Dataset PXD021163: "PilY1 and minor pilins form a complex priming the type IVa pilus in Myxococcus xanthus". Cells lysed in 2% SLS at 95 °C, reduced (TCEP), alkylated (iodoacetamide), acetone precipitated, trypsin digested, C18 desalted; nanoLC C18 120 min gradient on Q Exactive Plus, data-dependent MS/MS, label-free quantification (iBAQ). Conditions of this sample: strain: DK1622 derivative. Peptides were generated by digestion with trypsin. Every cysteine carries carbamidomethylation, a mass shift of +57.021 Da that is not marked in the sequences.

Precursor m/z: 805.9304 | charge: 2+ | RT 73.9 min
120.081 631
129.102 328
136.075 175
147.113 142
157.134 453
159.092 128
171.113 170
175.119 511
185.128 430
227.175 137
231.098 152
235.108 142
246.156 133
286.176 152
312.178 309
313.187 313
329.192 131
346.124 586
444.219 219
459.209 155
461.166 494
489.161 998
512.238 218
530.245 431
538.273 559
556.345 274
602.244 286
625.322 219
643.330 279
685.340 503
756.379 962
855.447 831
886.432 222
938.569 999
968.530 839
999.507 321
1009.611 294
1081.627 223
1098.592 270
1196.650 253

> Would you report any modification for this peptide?
No, there is none to report.

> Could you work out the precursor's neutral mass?
Applying (m/z − 1.00728) × 2 yields 1609.846 Da.

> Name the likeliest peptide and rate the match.
- AITEDILVAFPEHR (high)

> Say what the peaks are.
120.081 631 F immonium
129.102 328 n/a
136.075 175 n/a
147.113 142 n/a
157.134 453 a2
159.092 128 n/a
171.113 170 internal VA
175.119 511 y1
185.128 430 b2
227.175 137 internal IL
231.098 152 internal TE
235.108 142 n/a
246.156 133 n/a
286.176 152 b3
312.178 309 y2
313.187 313 n/a
329.192 131 n/a
346.124 586 internal TED
444.219 219 n/a
459.209 155 internal ITED
461.166 494 n/a
489.161 998 n/a
512.238 218 b5-H2O
530.245 431 b5
538.273 559 y4
556.345 274 n/a
602.244 286 n/a
625.322 219 b6-H2O
643.330 279 b6
685.340 503 y5
756.379 962 y6
855.447 831 y7
886.432 222 n/a
938.569 999 n/a
968.530 839 y8
999.507 321 n/a
1009.611 294 n/a
1081.627 223 n/a
1098.592 270 n/a
1196.650 253 y10

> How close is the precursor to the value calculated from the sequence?
The calculated m/z equals 805.9305; accordingly, the error equals -0.1 ppm.

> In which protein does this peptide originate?
FHA domain protein (MXAN_4648, Q1D3F9), residues 361 to 374.

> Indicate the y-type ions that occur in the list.
y1, y2, y4, y5, y6, y7, y8 and y10.

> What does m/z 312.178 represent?
The peak at m/z 312.178 is assigned to y2, which represents the last 2 residues (HR), charge 1+.